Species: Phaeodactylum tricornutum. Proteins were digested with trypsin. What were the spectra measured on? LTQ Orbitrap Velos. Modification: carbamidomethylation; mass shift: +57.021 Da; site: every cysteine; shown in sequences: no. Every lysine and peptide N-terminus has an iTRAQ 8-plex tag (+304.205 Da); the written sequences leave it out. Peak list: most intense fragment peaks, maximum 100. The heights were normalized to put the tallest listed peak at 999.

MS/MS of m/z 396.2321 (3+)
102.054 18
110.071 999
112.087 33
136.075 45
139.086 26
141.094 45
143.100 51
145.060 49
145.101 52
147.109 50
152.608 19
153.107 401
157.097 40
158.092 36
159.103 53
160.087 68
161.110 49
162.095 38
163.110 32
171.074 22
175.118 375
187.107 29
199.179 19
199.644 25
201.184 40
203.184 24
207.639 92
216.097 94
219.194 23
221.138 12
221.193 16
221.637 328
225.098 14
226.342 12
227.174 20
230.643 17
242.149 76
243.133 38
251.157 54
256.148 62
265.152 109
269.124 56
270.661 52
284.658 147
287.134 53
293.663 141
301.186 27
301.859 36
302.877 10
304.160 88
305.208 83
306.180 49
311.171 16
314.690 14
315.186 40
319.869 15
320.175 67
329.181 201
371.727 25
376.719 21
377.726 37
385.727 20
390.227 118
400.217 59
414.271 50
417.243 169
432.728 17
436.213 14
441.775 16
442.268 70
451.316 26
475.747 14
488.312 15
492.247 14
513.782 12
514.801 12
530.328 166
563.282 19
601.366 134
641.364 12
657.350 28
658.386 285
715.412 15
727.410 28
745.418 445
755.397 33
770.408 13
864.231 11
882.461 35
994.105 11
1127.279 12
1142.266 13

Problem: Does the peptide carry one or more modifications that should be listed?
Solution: No, there is none to report.

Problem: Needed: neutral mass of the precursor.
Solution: The expression (m/z − 1.00728) × 3 evaluates to 1185.674 Da.

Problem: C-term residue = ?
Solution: R, that is, arginine.

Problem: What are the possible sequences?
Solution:
  HSGALIER (high, 99%)

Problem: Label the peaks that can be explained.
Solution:
175.118,y1
304.160,y2
417.243,y3
530.328,y4
601.366,y5
301.186,y5(2+)
658.386,y6
745.418,y7
442.268,b1
221.637,b1(2+)
265.152,b2(2+)
293.663,b3(2+)
657.350,b4
329.181,b4(2+)
385.727,b5(2+)
158.092,y1-17
287.134,y2-17
400.217,y3-17
641.364,y6-17
727.410,y7-18
256.148,b2-18(2+)
284.658,b3-18(2+)
320.175,b4-18(2+)
376.719,b5-18(2+)
414.271,a1
390.227,precursor-18(3+)
145.060,int SG
199.179,int LI-28
216.097,int SGA
227.174,int LI
242.149,int GAL
243.133,int IE
102.054,Imm-E
110.071,Imm-H
112.087,Imm-R-17

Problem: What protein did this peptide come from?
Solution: uroporphyrinogen decarboxylase (PTTT1_LOCUS46383, A0A8J9SHH4), residues 138 to 145.

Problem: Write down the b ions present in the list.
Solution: b1, b2, b3, b4 and b5.

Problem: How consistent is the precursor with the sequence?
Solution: The calculated m/z equals 396.2330; accordingly, the error equals -2.4 ppm.